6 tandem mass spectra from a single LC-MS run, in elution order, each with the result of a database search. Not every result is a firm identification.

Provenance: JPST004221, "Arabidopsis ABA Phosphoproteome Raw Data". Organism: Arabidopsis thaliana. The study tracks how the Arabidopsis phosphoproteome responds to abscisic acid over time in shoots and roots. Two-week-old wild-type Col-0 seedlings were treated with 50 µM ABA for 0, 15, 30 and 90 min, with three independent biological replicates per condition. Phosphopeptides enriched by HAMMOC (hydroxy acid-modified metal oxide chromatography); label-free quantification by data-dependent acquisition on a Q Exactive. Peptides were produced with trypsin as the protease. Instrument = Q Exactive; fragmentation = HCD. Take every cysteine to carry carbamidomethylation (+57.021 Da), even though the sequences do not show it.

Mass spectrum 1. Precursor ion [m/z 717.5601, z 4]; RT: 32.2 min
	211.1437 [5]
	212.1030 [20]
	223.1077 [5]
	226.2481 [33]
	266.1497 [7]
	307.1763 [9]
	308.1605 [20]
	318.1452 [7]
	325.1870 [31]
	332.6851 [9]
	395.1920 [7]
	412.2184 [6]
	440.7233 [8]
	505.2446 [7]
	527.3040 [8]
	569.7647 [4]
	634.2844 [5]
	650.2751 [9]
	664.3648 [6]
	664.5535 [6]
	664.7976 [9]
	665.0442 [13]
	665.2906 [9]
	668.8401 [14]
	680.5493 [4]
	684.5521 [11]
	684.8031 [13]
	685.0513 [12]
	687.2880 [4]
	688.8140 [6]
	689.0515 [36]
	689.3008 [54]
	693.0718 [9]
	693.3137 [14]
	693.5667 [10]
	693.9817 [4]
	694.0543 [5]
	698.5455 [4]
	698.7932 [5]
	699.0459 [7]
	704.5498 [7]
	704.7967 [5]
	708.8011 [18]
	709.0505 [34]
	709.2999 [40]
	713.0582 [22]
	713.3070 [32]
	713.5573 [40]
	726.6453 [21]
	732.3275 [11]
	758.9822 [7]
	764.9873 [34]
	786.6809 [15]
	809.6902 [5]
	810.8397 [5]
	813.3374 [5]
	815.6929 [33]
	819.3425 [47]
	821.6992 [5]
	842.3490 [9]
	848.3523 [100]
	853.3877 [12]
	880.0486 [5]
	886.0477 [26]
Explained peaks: [(527.3040, "y4"), (664.3648, "y5 +H"), (332.6851, "y5(2+)"), (440.7233, "y7(2+) +SE"), (505.2446, "y8(2+) +E"), (569.7647, "y9(2+) +E"), (634.2844, "y10(2+) +E"), (810.8397, "y13(2+) +S[Phospho]SV"), (650.2751, "y16(3+) +GRD"), (726.6453, "y18(3+) +TQ"), (764.9873, "y19(3+) +D"), (819.3425, "y20(3+) +Y"), (848.3523, "y21(3+) +S"), (886.0477, "y22(3+) +L"), (689.0515, "y23(4+) +P"), (212.1030, "b2 +NP"), (325.1870, "b3 +L"), (412.2184, "b4 +S"), (307.1763, "b3-H2O"), (308.1605, "b3-NH3"), (395.1920, "b4-NH3"), (693.0718, "precursor-H3PO4(4+)"), (713.0582, "precursor-H2O(4+)"), (713.3070, "precursor-NH3(4+)"), (211.1437, "int PL"), (689.3008, "y23(4+) 13C"), (713.5573, "precursor-NH3(4+) 13C")]
Plausible peptides: {"NPLSYDTQGRDS[Phospho]SVEEESEHSHKR": "about even", "NPLSYDTQGRDSS[Phospho]VEEESEHSHKR": "about even", "NPLSYDT[Phospho]QGRDSSVEEESEHSHKR": "less likely"}
The peaks do not settle the modification site.

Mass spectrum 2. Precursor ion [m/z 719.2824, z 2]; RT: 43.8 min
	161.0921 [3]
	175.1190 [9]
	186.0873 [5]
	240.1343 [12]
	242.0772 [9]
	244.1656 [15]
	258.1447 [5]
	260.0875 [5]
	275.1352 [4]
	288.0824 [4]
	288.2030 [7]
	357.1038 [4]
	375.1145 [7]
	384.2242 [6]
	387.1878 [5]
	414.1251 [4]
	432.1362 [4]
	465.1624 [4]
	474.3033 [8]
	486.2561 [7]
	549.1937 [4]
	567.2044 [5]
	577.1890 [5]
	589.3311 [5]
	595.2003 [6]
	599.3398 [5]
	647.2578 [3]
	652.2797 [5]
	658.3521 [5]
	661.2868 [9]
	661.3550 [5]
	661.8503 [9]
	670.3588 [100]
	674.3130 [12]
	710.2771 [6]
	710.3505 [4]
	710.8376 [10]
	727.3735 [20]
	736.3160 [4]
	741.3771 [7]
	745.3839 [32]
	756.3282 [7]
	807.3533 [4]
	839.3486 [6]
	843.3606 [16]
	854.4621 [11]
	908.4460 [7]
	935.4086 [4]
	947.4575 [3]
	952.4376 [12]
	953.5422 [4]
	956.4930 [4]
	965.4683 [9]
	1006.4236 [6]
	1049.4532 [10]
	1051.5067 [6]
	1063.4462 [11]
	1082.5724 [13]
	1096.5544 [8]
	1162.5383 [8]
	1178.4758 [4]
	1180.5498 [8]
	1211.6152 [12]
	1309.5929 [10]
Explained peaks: [(175.1190, "y1 +R"), (288.2030, "y2 +L"), (474.3033, "y4 +SV"), (589.3311, "y5 +D"), (756.3282, "y6 +S[Phospho]"), (843.3606, "y7 +S"), (1006.4236, "y8 +Y"), (1063.4462, "y9 +G"), (1178.4758, "y10 +D"), (647.2578, "y11(2+) +D"), (260.0875, "b3 +GSD"), (375.1145, "b4 +D"), (432.1362, "b5 +G"), (595.2003, "b6 +Y"), (658.3521, "y6-H3PO4"), (745.3839, "y7-H3PO4"), (908.4460, "y8-H3PO4"), (965.4683, "y9-H3PO4"), (242.0772, "b3-H2O"), (357.1038, "b4-H2O"), (414.1251, "b5-H2O"), (577.1890, "b6-H2O"), (567.2044, "a6"), (710.2771, "precursor-H2O(2+)"), (288.0824, "int DDG")]
Plausible peptides: {"GSDDGYSS[Phospho]DSVLR": "almost certain"}
Calculated monoisotopic mass: 1436.5457 Da; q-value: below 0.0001

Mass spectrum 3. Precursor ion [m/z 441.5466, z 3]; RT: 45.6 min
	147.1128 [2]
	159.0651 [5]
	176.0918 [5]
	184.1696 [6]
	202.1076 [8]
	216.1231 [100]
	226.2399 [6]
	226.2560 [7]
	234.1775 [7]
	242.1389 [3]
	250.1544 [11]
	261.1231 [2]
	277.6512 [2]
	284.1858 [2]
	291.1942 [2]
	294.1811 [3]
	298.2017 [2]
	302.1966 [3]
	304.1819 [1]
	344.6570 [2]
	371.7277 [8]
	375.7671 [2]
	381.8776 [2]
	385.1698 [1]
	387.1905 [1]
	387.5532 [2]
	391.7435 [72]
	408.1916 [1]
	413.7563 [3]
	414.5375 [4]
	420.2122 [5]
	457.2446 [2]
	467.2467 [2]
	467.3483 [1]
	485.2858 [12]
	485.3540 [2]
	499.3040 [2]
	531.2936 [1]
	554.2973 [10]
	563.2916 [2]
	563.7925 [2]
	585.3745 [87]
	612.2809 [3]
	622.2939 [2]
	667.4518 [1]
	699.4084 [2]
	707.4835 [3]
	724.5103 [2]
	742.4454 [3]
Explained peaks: [(147.1128, "y1 +K"), (294.1811, "y2 +F"), (457.2446, "y3 +Y"), (554.2973, "y4 +P"), (277.6512, "y4(2+)"), (408.1916, "y6(2+) +NM[Oxidation]"), (612.2809, "y9(2+) +KS[Phospho]I"), (622.2939, "b5"), (385.1698, "b6(2+) +M[Oxidation]"), (563.2916, "y9-H3PO4(2+)"), (420.2122, "precursor-CH4SO(3+)"), (563.7925, "y9-H3PO4(2+) 13C")]
Plausible peptides: {"VKS[Phospho]INM[Oxidation]PYFK": "highly likely"}
Calculated monoisotopic mass: 1321.6142 Da; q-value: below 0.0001

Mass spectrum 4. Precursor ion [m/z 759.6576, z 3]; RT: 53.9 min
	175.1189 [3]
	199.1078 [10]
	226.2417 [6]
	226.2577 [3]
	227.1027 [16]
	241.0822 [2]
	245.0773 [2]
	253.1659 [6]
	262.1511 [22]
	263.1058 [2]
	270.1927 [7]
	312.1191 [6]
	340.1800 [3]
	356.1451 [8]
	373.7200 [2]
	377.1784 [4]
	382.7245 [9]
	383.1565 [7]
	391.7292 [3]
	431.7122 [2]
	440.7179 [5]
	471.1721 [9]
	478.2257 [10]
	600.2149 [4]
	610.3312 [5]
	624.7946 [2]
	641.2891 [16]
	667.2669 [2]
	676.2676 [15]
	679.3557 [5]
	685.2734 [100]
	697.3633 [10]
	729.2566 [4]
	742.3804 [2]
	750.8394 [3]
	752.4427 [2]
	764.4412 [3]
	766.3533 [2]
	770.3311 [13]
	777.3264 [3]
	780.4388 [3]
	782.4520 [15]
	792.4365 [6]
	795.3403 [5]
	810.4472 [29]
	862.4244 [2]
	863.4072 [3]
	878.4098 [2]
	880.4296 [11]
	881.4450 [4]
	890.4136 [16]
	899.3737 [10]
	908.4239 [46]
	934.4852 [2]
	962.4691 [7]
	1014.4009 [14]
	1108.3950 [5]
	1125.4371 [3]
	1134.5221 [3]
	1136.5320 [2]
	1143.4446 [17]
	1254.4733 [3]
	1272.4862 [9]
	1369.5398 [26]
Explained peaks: [(175.1189, "y1 +R"), (262.1511, "y2 +S"), (377.1784, "y3 +D"), (478.2257, "y4 +T"), (641.2891, "y5 +Y"), (770.3311, "y6 +E"), (899.3737, "y7 +E"), (1014.4009, "y8 +D"), (1143.4446, "y9 +E"), (1272.4862, "y10 +E"), (1369.5398, "y11 +P"), (685.2734, "y11(2+)"), (270.1927, "b2 +LR"), (795.3403, "b7"), (908.4239, "b8 +I"), (1134.5221, "b10 +PE"), (1125.4371, "y9-H2O"), (1254.4733, "y10-H2O"), (676.2676, "y11-H2O(2+)"), (253.1659, "b2-NH3"), (610.3312, "b6-H3PO4"), (697.3633, "b7-H3PO4"), (777.3264, "b7-H2O"), (810.4472, "b8-H3PO4"), (890.4136, "b8-H2O"), (880.4296, "a8"), (199.1078, "int PE-CO"), (227.1027, "int PE"), (245.0773, "int ED"), (356.1451, "int PEE"), (471.1721, "int PEED"), (600.2149, "int PEEDE"), (729.2566, "int PEEDEE")]
Plausible peptides: {"LRPS[Phospho]SSSIPEEDEEYTDSR": "about even", "LRPSS[Phospho]SSIPEEDEEYTDSR": "about even", "LRPSSS[Phospho]SIPEEDEEYTDSR": "less likely"}
The peaks do not settle the modification site.

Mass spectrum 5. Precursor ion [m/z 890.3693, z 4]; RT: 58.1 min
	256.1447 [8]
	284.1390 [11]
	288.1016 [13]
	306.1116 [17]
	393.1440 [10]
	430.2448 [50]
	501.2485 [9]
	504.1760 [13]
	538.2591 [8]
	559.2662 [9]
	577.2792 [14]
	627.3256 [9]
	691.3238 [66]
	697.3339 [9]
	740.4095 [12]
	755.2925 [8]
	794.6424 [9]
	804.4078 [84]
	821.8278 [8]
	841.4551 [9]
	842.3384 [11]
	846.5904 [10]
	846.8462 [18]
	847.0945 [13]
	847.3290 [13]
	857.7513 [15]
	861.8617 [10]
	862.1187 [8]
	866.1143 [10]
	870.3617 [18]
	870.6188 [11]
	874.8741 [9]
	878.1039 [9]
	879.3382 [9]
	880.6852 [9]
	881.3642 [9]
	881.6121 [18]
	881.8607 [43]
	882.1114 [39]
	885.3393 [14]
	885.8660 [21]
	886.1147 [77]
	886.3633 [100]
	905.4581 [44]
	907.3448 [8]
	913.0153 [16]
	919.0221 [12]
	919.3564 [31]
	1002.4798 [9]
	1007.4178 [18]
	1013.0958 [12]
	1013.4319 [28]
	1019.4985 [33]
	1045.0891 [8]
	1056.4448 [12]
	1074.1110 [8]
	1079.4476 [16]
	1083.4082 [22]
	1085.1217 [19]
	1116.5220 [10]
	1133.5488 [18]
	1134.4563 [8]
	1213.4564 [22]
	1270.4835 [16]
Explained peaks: [(430.2448, "y3 +PWK"), (577.2792, "y4 +M[Oxidation]"), (691.3238, "y5 +N"), (804.4078, "y6 +I"), (905.4581, "y7 +T"), (1019.4985, "y8 +N"), (1133.5488, "y9 +N"), (697.3339, "y11(2+) +PY"), (1013.0958, "y28(3+)"), (1085.1217, "y30(3+) +SE"), (306.1116, "b3 +GTM[Oxidation]"), (393.1440, "b4 +S"), (1083.4082, "b22(2+)"), (1213.4564, "b24(2+) +PY"), (1270.4835, "b25(2+) +N"), (847.3290, "b25(3+)"), (885.3393, "b26(3+) +N"), (919.0221, "b27(3+) +T"), (559.2662, "y4-H2O"), (627.3256, "y5-CH4SO"), (740.4095, "y6-CH4SO"), (841.4551, "y7-CH4SO"), (1002.4798, "y8-NH3"), (501.2485, "y8-H2O(2+)"), (1116.5220, "y9-NH3"), (288.1016, "b3-H2O"), (504.1760, "b5-H2O"), (885.8660, "precursor-H2O(4+)"), (886.1147, "precursor-NH3(4+)"), (256.1447, "int PW-CO"), (284.1390, "int PW"), (886.3633, "precursor-NH3(4+) 13C"), (919.3564, "b27(3+) 13C"), (1013.4319, "y28(3+) 13C")]
Plausible peptides: {"GTM[Oxidation]SESSCGGGHGS[Phospho]PIHQSTGGPYNNTINM[Oxidation]PWK": "about even", "GTM[Oxidation]SESS[Phospho]CGGGHGSPIHQSTGGPYNNTINM[Oxidation]PWK": "less likely", "GTM[Oxidation]SES[Phospho]SCGGGHGSPIHQSTGGPYNNTINM[Oxidation]PWK": "less likely", "GTM[Oxidation]SESSCGGGHGSPIHQS[Phospho]TGGPYNNTINM[Oxidation]PWK": "less likely"}
The peaks do not settle the modification site.

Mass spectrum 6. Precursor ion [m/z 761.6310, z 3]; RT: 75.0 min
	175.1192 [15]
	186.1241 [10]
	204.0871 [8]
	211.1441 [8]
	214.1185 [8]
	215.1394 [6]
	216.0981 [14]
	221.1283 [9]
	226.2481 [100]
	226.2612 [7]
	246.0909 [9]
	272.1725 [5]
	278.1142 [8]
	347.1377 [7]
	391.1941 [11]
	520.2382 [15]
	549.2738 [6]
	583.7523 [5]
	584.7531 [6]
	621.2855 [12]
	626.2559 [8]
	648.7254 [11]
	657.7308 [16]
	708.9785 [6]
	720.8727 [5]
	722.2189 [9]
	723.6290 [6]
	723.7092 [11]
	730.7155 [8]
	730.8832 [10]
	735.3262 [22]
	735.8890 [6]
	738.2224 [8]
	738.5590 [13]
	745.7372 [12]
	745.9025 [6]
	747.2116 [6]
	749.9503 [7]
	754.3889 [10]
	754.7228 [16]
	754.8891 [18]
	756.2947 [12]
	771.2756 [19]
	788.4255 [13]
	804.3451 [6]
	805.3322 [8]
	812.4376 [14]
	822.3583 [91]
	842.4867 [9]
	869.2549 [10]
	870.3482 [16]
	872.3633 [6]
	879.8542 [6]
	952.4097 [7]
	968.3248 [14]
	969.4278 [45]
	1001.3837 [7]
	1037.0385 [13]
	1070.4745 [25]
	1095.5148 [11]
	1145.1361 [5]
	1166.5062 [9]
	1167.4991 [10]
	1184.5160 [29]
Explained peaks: [(175.1192, "y1 +R"), (391.1941, "y3 +SE"), (520.2382, "y4 +E"), (621.2855, "y5 +T"), (735.3262, "y6 +N"), (822.3583, "y7 +S"), (969.4278, "y8 +F"), (1070.4745, "y9 +T"), (1184.5160, "y10 +N"), (278.1142, "b2 +YN"), (722.2189, "b5 +S[Phospho]NY"), (869.2549, "b6 +M[Oxidation]"), (968.3248, "b7 +V"), (804.3451, "y7-H2O"), (805.3322, "y7-NH3"), (952.4097, "y8-NH3"), (1166.5062, "y10-H2O"), (1167.4991, "y10-NH3"), (583.7523, "y10-H2O(2+)"), (347.1377, "b3-H3PO4"), (771.2756, "b6-H3PO4"), (870.3482, "b7-H3PO4"), (1001.3837, "b8-H3PO4"), (216.0981, "int NT"), (246.0909, "int MN")]
Plausible peptides: {"YNS[Phospho]NYM[Oxidation]VMNTFSNTESER": "almost certain"}
Calculated monoisotopic mass: 2281.8657 Da; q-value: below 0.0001